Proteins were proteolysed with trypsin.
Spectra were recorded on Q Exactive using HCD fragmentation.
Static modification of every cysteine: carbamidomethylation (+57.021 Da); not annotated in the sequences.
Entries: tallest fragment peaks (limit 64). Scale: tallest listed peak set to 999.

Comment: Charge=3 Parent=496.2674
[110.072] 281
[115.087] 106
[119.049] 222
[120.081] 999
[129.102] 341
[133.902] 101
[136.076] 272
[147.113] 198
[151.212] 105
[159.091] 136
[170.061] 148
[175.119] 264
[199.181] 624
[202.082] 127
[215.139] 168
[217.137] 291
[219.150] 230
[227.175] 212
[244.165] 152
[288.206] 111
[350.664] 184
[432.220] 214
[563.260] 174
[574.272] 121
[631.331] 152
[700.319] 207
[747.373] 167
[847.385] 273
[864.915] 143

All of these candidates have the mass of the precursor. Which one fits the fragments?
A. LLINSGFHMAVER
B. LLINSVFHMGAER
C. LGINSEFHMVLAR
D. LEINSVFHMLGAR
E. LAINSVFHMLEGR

Best fit: B

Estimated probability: 99%
Peak annotations: 110.072 = immonium H | 120.081 = immonium F | 175.119 = y1+ | 199.181 = a2+ | 202.082 = int. NS | 227.175 = b2+ | 350.664 = y6++ | 432.220 = y4+ | 563.260 = y5+ | 574.272 = y10++ | 700.319 = y6+ | 847.385 = y7+